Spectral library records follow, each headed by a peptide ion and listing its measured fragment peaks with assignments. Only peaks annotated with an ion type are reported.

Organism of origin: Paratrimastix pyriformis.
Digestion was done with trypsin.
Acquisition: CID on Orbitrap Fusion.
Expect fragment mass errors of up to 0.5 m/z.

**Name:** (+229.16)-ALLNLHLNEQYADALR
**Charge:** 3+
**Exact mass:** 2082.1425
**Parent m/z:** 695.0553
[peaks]
754.46 (1000) (b5)
446.36 (895) (b6²⁺)
1079.55 (759) (y9)
624.39 (547) (b9²⁺)
641.34 (522) (b4)
863.01 (512) (b13²⁺)
1192.66 (501) (y10)
502.96 (402) (b7²⁺)
560.06 (402) (b8²⁺)
965.54 (298) (y8)
545.25 (279) (y5)
359.31 (268) (y3)
665.29 (263) (y11²⁺)
836.51 (235) (y7)
688.48 (230) (b10²⁺)
708.36 (217) (y6)
1080.63 (214) (y9 M+1)
769.92 (204) (b11²⁺ or y13-H2O²⁺)
755.61 (164) (b5 M+1)
891.53 (161) (b6)
898.56 (148) (b14²⁺)
1062.44 (117) (y9-NH3)
726.62 (117) (a5)
679.55 (113) (b10-H2O²⁺)
1175.55 (99) (y10-NH3)
1193.72 (75) (y10 M+1)
955.06 (72) (b15²⁺)
414.49 (67) (b2)
966.67 (60) (y8 M+1)
721.97 (50) (y12²⁺)
1329.79 (49) (y11)
288.27 (49) (y2)
613.52 (47) (a4)
Estimated confidence: 99%

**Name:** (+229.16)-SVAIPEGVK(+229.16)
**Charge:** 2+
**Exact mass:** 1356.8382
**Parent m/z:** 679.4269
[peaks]
758.57 (1000) (y5)
600.34 (688) (b4)
487.28 (396) (b3)
532.42 (179) (y3)
942.65 (110) (y7)
670.53 (109) (precursor-H2O²⁺)
871.59 (96) (y6)
376.34 (90) (y1)
826.44 (80) (b6)
416.31 (77) (b2)
572.40 (70) (a4)
601.41 (65) (b4 M+1)
317.33 (60) (b1)
1041.73 (51) (y8)
982.66 (51) (b8)
388.43 (37) (a2)
661.43 (33) (y4)
883.67 (23) (b7)
459.30 (22) (a3)
488.13 (20) (b3 M+1)
398.29 (13) (b2-H2O)
Estimated confidence: 99%

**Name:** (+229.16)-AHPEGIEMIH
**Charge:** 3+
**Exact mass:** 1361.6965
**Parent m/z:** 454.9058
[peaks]
438.30 (1000) (b2)
547.80 (781) (b8²⁺)
482.30 (543) (b7²⁺)
463.31 (495) (y8²⁺)
699.26 (301) (y6)
156.14 (281) (y1)
604.38 (265) (b9²⁺)
439.37 (259) (b2 M+1)
332.81 (222) (b4²⁺)
417.76 (106) (b6²⁺)
410.32 (87) (a2)
529.13 (81) (y4)
361.28 (76) (b5²⁺)
828.45 (64) (y7)
700.33 (57) (y6 M+1)
269.28 (44) (y2)
301.21 (37) (b1)
Estimated confidence: 99%